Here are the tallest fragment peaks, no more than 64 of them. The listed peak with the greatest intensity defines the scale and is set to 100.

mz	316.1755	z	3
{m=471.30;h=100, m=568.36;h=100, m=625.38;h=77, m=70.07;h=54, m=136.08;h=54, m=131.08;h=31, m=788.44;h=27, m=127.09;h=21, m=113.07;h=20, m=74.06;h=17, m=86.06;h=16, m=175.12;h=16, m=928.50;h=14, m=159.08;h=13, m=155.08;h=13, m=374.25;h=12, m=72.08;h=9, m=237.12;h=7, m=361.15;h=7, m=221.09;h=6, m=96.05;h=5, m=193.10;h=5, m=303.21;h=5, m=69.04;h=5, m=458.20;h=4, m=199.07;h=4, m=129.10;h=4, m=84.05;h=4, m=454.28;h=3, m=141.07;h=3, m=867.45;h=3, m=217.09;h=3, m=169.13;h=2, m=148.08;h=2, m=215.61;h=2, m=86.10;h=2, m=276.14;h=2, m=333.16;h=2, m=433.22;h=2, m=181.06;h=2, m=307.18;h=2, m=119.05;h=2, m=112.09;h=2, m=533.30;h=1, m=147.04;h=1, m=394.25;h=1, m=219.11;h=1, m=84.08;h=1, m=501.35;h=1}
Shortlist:
1. GTYGPPAKR, probability 99%
Chemical formula: C42H67N13O12; Monoisotopic mass: 945.5032 Da; Error: +1.5 ppm; Share of listed intensity explained: 83%; Bonds covered: 7 of 8; Taxon: Homo sapiens; Observed mass: 945.505 Da; Residues whose order the peaks leave open: G1-T2
Annotation: 70.07 imm P | 74.06 imm T | 84.08 imm K-NH3 | 112.09 imm R-NH3 | 127.09 internal-GP-CO | 131.08 a2+ | 136.08 imm Y | 141.07 b2-H2O+ | 155.08 internal-GP | 159.08 b2+ | 175.12 y1+ | 193.10 internal-YG-CO | 221.09 internal-YG | 303.21 y2+ | 361.15 b4-H2O+ | 374.25 y3+ | 394.25 internal-PPAK | 454.28 y4-NH3+ | 458.20 b5-H2O+ | 471.30 y4+ | 568.36 y5+ | 625.38 y6+ | 788.44 y7+

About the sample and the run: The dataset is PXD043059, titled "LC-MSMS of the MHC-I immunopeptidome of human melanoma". This sample is of Homo sapiens origin. No protease was added before measurement. Spectrometer: orbitrap.